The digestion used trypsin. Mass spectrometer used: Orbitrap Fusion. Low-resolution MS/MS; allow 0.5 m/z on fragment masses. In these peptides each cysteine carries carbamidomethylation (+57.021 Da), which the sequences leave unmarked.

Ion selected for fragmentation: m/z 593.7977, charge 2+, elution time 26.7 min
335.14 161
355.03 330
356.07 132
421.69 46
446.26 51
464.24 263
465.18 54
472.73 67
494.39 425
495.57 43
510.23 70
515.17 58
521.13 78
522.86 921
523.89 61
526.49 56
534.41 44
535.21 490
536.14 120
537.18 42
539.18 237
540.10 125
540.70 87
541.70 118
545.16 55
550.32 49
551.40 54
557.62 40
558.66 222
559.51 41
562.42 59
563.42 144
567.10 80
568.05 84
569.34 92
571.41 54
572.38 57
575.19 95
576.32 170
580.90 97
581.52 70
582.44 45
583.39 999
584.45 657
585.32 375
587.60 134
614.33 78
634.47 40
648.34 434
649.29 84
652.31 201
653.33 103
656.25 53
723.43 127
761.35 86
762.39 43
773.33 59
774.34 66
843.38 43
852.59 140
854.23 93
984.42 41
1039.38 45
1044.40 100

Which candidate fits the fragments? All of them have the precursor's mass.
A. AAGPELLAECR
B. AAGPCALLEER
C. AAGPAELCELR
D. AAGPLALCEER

(A)
Matched b and y ion counts: 13 for A, 4 for B, 4 for C and 4 for D.

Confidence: secure
Assigned peaks: y9 2+ (522.86) | y4 (535.21) | y5 (648.34) | y8 2+ (494.39) | y3 (464.24) | b6 (539.18) | b7 (652.31) | y2 (335.14) | b9 (852.59) | b8 (723.43) | y4 isotope (536.14) | b7 isotope (653.33) | y9 (1044.40) | y6 (761.35) | y5 isotope (649.29) | b6-H2O (521.13) | y3 isotope (465.18) | y6 isotope (762.39) | b7-H2O (634.47)